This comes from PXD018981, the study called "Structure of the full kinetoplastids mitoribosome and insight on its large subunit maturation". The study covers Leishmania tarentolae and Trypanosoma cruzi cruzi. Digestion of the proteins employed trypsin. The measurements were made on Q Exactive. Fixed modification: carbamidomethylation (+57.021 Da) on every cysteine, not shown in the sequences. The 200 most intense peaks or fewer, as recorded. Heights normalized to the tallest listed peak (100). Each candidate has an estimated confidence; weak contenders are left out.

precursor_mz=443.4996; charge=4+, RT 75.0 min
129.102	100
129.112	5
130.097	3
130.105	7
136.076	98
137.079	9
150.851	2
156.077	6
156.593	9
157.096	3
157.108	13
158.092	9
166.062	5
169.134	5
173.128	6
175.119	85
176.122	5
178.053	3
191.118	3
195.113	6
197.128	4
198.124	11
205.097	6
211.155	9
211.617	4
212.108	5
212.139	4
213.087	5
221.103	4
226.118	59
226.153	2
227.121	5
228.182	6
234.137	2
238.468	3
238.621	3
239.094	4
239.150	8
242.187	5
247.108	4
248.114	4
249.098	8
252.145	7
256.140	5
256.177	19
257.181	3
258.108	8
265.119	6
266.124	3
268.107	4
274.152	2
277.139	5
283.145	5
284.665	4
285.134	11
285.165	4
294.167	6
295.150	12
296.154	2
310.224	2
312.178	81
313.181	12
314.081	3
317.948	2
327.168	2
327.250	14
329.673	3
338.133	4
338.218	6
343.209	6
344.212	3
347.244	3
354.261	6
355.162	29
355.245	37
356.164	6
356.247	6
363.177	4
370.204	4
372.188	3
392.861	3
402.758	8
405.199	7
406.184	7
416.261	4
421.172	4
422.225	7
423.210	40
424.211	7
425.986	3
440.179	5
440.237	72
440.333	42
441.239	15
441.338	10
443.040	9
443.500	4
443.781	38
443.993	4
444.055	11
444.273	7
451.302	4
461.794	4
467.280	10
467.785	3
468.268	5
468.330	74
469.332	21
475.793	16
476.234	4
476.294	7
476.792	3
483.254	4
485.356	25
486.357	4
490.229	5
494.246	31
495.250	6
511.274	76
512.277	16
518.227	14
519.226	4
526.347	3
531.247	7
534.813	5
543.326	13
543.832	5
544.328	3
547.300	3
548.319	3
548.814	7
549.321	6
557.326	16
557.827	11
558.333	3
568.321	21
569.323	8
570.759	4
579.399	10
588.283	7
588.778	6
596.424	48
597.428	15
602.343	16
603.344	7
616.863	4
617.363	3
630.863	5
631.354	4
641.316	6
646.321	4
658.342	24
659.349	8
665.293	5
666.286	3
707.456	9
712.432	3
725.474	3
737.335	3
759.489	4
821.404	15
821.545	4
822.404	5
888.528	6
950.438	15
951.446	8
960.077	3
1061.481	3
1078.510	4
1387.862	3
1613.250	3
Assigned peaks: 175.119 -> y1; 312.178 -> y2; 156.593 -> y2++; 440.237 -> y3; 511.274 -> y4; 256.140 -> y4++; 658.342 -> y5; 329.673 -> y5++; 821.404 -> y6; 1078.510 -> y8; 588.283 -> y9++; 256.177 -> b2; 355.245 -> b3; 468.330 -> b4; 596.424 -> b5; 347.244 -> b6++; 475.793 -> b8++; 557.326 -> b9++; 630.863 -> b10++; 157.108 -> y1-H2O; 158.092 -> y1-NH3; 294.167 -> y2-H2O; 295.150 -> y2-NH3; 422.225 -> y3-H2O; 423.210 -> y3-NH3; 212.108 -> y3-NH3++; 494.246 -> y4-NH3; 641.316 -> y5-NH3; 1061.481 -> y8-NH3; 531.247 -> y8-NH3++; 239.150 -> b2-NH3; 338.218 -> b3-NH3; 451.302 -> b4-NH3; 226.153 -> b4-NH3++; 579.399 -> b5-NH3; 402.758 -> b7-NH3++; 467.280 -> b8-NH3++; 548.319 -> b9-H2O++; 548.814 -> b9-NH3++; 129.112 -> a1; 228.182 -> a2; 327.250 -> a3; 440.333 -> a4; 443.500 -> p++++; 198.124 -> int PQ-CO; 226.118 -> int PQ; 242.187 -> int LK; 258.108 -> int QE; 266.124 -> int QH; 355.162 -> int PQE; 421.172 -> int QEY; 440.179 -> int EYF; 483.254 -> int KPQE; 518.227 -> int PQEY; 665.293 -> int PQEYF; 136.076 -> imm. Y; 137.079 -> imm. Y M+1; 157.096 -> y2++ M+1; 176.122 -> y1 M+1; 227.121 -> int PQ M+1; 257.181 -> b2 M+1; 296.154 -> y2-NH3 M+1; 313.181 -> y2 M+1; 356.164 -> int PQE M+1; 356.247 -> b3 M+1; 424.211 -> y3-NH3 M+1; 441.239 -> y3 M+1; 441.338 -> a4 M+1; 467.785 -> b8-NH3++ M+1; 469.332 -> b4 M+1; 476.294 -> b8++ M+1; 476.792 -> b8++ M+2; 495.250 -> y4-NH3 M+1; 512.277 -> y4 M+1; 519.226 -> int PQEY M+1; 557.827 -> b9++ M+1; 558.333 -> b9++ M+2; 597.428 -> b5 M+1; 659.349 -> y5 M+1; 822.404 -> y6 M+1
First choice: RVVLKPQEYFAQHR (99%)
Chemical formula: C81H127N25O20
Precursor error: +0.2 ppm
Backbone bonds with an ion: 11 of 13
Order not shown by the fragments: R1-V2, Q7-E8